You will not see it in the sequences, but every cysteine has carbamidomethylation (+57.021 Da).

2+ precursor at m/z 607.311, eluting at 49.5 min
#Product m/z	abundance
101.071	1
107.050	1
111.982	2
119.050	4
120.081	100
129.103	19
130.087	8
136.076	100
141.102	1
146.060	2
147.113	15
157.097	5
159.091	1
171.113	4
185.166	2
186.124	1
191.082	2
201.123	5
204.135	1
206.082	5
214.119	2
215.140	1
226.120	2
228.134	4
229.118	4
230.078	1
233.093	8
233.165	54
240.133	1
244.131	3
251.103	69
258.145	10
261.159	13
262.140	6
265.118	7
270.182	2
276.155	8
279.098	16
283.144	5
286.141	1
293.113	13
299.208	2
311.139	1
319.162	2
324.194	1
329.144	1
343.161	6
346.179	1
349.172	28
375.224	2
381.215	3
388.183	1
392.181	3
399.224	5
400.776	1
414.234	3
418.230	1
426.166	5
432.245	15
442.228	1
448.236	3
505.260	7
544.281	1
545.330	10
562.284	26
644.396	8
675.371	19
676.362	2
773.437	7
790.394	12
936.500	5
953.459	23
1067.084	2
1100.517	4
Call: LFYDLGGVSDK, 99%
Mods: none
Elemental formula: C56H84N12O18
Calculated monoisotopic mass: 1212.6027 Da
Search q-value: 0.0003
Neutral mass: 1212.607 Da
Order taken from the database: none
Assigned peaks: 120.081 = imm F | 136.076 = imm Y | 251.103 = internal YD-CO | 233.165 = a2 | 349.172 = y3 | 562.284 = y6 | 953.459 = y9 | 129.103 = y1-H2O | 675.371 = y7 | 279.098 = internal YD | 147.113 = y1 | 261.159 = b2 | 790.394 = y8 | 130.087 = y1-NH3 | 505.260 = y5 | 262.140 = y2 | 343.161 = internal DLGG | 201.123 = internal DL-CO | 283.144 = internal FY-CO | 426.166 = internal FYD | 157.097 = internal GV | 1100.517 = y10 | 229.118 = internal DL | 171.113 = internal LG | 228.134 = internal LGG | 448.236 = y4 | 244.131 = y2-H2O | 392.181 = internal YDL | 214.119 = internal GGV | 286.141 = internal DLG | 311.139 = internal FY

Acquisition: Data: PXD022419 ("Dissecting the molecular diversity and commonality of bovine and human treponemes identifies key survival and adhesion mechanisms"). Proteolysis: trypsin. Source instrument: Q Exactive.